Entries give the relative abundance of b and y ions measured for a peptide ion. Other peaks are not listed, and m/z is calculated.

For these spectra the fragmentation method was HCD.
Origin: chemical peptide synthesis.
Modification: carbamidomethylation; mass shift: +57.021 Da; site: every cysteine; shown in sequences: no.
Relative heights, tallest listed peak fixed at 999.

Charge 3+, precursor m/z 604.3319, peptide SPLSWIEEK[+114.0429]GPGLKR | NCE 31
175.119	90	y_1
185.092	270	b_2
285.690	40	y_5(2+)
298.176	140	b_3
303.214	40	y_2
314.200	30	y_6(2+)
385.208	80	b_4
435.269	70	y_7(2+)
499.791	60	y_8(2+)
564.312	190	y_9(2+)
570.372	140	y_5
571.287	20	b_5
620.854	350	y_10(2+)
627.394	250	y_6
684.372	30	b_6
713.894	390	y_11(2+)
757.410	999	y_12(2+)
813.414	10	b_7
813.952	559	y_13(2+)
862.478	50	y_14(2+)
869.532	70	y_7
998.574	70	y_8
1127.617	120	y_9
1240.701	40	y_10

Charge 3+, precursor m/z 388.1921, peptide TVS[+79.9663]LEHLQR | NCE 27
175.119	350	y_1
201.123	390	b_2
208.634	30	y_3(2+)
277.164	679	y_4(2+)
303.178	559	y_2
341.685	190	y_5(2+)
398.227	230	y_6(2+)
416.262	809	y_3
481.726	500	y_7(2+)
553.320	999	y_4
682.363	400	y_5
795.447	80	y_6

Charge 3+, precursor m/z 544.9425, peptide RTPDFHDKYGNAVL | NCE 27
132.102	220	y_1
231.170	120	y_2
258.156	20	b_2
377.685	50	b_6(2+)
435.199	50	b_7(2+)
470.236	509	b_4
499.246	40	b_8(2+)
508.762	40	y_9(2+)
580.778	40	b_9(2+)
582.296	110	y_10(2+)
609.289	40	b_10(2+)
617.304	80	b_5
666.310	90	b_11(2+)
688.336	50	y_12(2+)
701.829	999	b_12(2+)
751.363	270	b_13(2+)
754.363	40	b_6
869.390	40	b_7
879.457	30	y_8

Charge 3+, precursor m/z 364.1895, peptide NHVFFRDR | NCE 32
175.119	509	y_1
223.627	30	y_3(2+)
252.109	170	b_2
290.146	130	y_2
297.161	80	y_4(2+)
351.178	50	b_3
370.696	639	y_5(2+)
420.230	999	y_6(2+)
446.247	20	y_3
488.759	90	y_7(2+)
740.384	20	y_5

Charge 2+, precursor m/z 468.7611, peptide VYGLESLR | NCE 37
175.119	160	y_1
263.139	70	b_2
288.203	20	y_2
320.160	50	b_3
375.235	190	y_3
504.278	140	y_4
617.362	80	y_5
674.383	999	y_6
837.446	360	y_7

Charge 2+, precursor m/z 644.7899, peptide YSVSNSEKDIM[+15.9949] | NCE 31
166.053	759	y_1
251.103	619	b_2
279.137	130	y_2
350.171	40	b_3
394.164	30	y_3
426.692	30	y_7(2+)
437.203	70	b_4
470.208	30	y_8(2+)
505.725	30	b_9(2+)
519.742	60	y_9(2+)
522.259	210	y_4
563.258	20	y_10(2+)
651.302	200	y_5
738.334	360	y_6
852.377	380	y_7
939.409	999	y_8
1010.443	180	b_9
1038.477	280	y_9
1123.527	140	b_10
1125.509	160	y_10

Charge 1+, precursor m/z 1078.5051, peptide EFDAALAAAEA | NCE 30
219.098	52	y_2
277.118	73	b_2
290.135	62	y_3
361.172	62	y_4
392.145	343	b_3
463.182	520	b_4
534.219	999	b_5
647.304	593	b_6
718.341	666	b_7
789.378	448	b_8
860.415	104	b_9

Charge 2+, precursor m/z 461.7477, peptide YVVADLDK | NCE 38
147.113	387	y_1
262.140	999	y_2
263.139	377	b_2
362.207	10	b_3
375.224	591	y_3
490.251	418	y_4
561.288	642	y_5
660.356	744	y_6
661.356	204	b_6
759.425	143	y_7